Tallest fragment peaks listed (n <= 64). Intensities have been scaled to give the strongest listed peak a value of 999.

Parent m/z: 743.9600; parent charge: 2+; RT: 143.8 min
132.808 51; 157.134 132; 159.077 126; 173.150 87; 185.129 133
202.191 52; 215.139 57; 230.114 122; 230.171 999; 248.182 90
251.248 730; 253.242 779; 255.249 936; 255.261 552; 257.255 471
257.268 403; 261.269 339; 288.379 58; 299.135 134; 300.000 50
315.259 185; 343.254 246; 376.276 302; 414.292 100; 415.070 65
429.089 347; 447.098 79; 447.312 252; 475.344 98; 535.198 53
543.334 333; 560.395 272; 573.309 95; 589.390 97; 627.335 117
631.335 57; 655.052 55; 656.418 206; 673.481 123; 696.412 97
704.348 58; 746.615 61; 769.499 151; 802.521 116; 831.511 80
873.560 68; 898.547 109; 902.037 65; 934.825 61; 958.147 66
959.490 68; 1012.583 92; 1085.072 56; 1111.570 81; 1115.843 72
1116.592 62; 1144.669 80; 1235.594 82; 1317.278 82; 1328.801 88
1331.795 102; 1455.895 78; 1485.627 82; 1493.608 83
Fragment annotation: 230.171 = intact tag; 315.259 = a1; 343.254 = b1; 376.276 = y1; 414.292 = b2; 475.344 = y2; 543.334 = b3; 589.390 = y3; 656.418 = b4; 769.499 = b5; 831.511 = y5; 898.547 = b6; 1012.583 = b7; 1144.669 = y8
First choice: (+229.16)-LAEIIENVK(+229.16) (confidence 90%)
Mods: a TMT 6/10/11-plex tag on the N-terminus and a TMT 6/10/11-plex tag on K9
Chemical formula: C62[13C]8H121N13[15N]2O19
Theoretical neutral mass: 1485.9172 Da
Precursor error: -7.9 ppm
Cleavages seen: 8 of 8
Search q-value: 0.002
Order not shown by the fragments: none

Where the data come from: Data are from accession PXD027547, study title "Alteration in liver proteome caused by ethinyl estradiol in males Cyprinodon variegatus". The sample was prepared from Cyprinodon variegatus. Experimental condition: run type: fraction series; material: liver; sex: male; TMT mix: 5 ethinyl estradiol 100 ng/L pools and 5 solvent control (DMSO) pools; time: 7 days exposure. Proteolysis was carried out with trypsin. Acquired on LTQ Orbitrap Elite.